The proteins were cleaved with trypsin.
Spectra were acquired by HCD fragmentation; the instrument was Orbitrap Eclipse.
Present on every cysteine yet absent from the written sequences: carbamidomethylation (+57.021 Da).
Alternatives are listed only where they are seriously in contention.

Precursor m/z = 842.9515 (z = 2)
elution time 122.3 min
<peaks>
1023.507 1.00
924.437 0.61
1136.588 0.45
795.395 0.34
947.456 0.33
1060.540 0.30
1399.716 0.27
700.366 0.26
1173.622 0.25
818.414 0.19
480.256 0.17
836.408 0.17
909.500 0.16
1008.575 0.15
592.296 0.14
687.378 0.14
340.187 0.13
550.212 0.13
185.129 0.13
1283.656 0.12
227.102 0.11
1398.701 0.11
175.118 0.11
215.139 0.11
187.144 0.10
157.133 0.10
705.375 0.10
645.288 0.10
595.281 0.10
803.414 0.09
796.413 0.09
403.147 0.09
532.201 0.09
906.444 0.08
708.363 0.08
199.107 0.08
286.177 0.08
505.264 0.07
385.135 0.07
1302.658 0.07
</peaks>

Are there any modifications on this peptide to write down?
No modifications to list.

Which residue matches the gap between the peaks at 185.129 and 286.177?
It works out to 101.048, which fits threonine (T) (residue mass 101.048).

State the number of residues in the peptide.
Residues: 15.

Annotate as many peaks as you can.
y1 +R (175.118), y6 (687.378), y7 +M (818.414), y8 +E (947.456), y9 +L (1060.540), y10 +L (1173.622), y11 +E (1302.658), y12 +P (1399.716), y12^2 (700.366), b2 +LA (185.129), b3 +T (286.177), a2 (157.133), int PEL (340.187)

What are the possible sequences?
1. LATPELLEMAQALER	near certain

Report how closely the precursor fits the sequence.
Error +1.1 ppm vs. calculated m/z 842.9506.

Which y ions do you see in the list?
y1, y6, y7, y8, y9, y10, y11 and y12.

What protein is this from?
eEF1A lysine and N-terminal methyltransferase (Mettl13, G3GZJ7), residues 660 to 674.